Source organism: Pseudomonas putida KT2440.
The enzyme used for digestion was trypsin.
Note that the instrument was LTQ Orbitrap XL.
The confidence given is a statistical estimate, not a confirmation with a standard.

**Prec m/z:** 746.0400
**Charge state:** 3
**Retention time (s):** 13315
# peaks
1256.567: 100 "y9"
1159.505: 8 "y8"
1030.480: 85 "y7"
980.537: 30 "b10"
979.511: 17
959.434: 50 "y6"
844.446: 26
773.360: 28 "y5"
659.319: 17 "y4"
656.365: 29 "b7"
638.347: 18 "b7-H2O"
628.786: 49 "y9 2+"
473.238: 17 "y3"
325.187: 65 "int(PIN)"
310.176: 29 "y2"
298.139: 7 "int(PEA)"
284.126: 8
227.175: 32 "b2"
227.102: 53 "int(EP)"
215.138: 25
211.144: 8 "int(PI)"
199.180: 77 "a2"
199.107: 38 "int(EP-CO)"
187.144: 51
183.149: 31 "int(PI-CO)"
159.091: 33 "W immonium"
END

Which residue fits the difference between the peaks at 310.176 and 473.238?
Subtraction gives 163.062, which matches the residue mass of tyrosine (Y) (163.063).

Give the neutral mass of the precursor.
That works out to 2235.098 Da: (m/z − 1.00728) × 3.

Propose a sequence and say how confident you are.
LLGSVGEPINPEAWNWYYK 0.99

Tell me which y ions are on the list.
y2, y3, y4, y5, y6, y7, y8 and y9.

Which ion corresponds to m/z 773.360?
It is y5 at m/z 773.360: the last 5 residues (NWYYK), charge 1+.

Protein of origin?
Acetyl-coenzyme A synthetase 1 (acsA1, Q88EH6), residues 382 to 400.